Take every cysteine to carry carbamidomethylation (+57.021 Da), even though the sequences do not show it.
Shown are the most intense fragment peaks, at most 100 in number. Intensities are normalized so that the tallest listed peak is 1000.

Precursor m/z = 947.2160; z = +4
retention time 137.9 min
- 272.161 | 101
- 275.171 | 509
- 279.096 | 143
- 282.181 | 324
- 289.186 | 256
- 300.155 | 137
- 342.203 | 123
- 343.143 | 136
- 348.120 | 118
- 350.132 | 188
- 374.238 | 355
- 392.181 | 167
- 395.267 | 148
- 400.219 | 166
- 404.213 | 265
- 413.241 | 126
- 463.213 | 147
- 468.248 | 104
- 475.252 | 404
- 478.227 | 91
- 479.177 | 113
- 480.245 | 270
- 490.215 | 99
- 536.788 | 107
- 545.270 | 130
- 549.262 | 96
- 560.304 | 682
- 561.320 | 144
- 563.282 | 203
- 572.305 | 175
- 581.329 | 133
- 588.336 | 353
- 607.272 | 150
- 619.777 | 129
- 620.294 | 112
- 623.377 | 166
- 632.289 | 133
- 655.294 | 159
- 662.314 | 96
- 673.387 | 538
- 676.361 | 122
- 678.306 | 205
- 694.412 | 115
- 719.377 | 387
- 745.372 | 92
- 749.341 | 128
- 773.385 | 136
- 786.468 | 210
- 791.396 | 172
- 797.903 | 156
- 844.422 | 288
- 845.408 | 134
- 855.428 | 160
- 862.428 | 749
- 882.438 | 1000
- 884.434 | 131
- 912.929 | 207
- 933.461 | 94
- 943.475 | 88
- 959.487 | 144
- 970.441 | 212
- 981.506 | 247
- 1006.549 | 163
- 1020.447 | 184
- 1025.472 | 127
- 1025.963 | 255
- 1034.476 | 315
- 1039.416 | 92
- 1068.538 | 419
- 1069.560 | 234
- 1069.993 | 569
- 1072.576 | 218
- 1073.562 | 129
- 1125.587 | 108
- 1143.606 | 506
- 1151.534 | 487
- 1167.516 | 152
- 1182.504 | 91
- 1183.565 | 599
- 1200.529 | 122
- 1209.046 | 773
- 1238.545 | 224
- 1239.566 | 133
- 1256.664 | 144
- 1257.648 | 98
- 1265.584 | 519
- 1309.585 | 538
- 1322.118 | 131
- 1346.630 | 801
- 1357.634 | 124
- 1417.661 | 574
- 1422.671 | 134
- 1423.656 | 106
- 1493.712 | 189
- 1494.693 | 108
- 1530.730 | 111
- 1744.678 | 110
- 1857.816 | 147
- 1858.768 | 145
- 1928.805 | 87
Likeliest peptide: SLAQYLDAPIAIIDYAQDDDSSREEGYIIGEVAGK
Match probability: 0.99
Alternatives: none
Mods: none
Calculated monoisotopic mass: 3784.8319 Da
Mass error: +0.8 ppm
Share of listed intensity explained: 50%
Bonds covered: 24 of 34
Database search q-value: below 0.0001
Species: Streptococcus mutans
Precursor neutral mass: 3784.835 Da
Annotation:
272.161 → b3
275.171 → y3
279.096 → int(DY)
282.181 → int(API)
300.155 → int(LDA)
342.203 → int(IID)
350.132 → int(DYA)
374.238 → y4
392.181 → int(YLD)
395.267 → int(PIAI)
400.219 → b4
413.241 → int(AIID)
479.177 → int(EEGY)
545.270 → b5-H2O
560.304 → y6
563.282 → b5
623.377 → int(PIAIID)
673.387 → y7
676.361 → b6
745.372 → y14-H2O++
773.385 → b7-H2O
786.468 → y8
791.396 → b7
797.903 → y15++
844.422 → b8-H2O
845.408 → b8-NH3
855.428 → y16++
862.428 → b8
912.929 → y17++
959.487 → b9
970.441 → y18++
1006.549 → y10
1025.472 → y19-H2O++
1025.963 → y19-NH3++
1034.476 → y19++
1069.993 → y20++
1072.576 → b10
1125.587 → b11-H2O
1143.606 → b11
1151.534 → y21++
1200.529 → y22-NH3++
1209.046 → y22++
1256.664 → b12
1265.584 → y23++
1322.118 → y24++
1357.634 → y25++
Likely interfering peptide: AKYGEEPNMFAALAYDSVYMIADAAK/3 at m/z 947.12, with y3 289.186, y4 404.213, y5 475.252, b5 549.262, y6 588.336, b6 678.306, y7 719.377, y8 882.438, y9 981.506, b9 1020.447, y10 1068.538, b10 1167.516, y11 1183.565, b11 1238.545, b12 1309.585, y12 1346.630, y13 1417.661, b13 1422.671, b14 1493.712

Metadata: The biological source of the sample is Streptococcus mutans serotype C. Experimental condition: material: cytoplasmic membrane; medium: Terleckyj defined medium; genotype: srtA deletion. The protein sample was treated with trypsin for digestion. Which instrument? Q Exactive HF.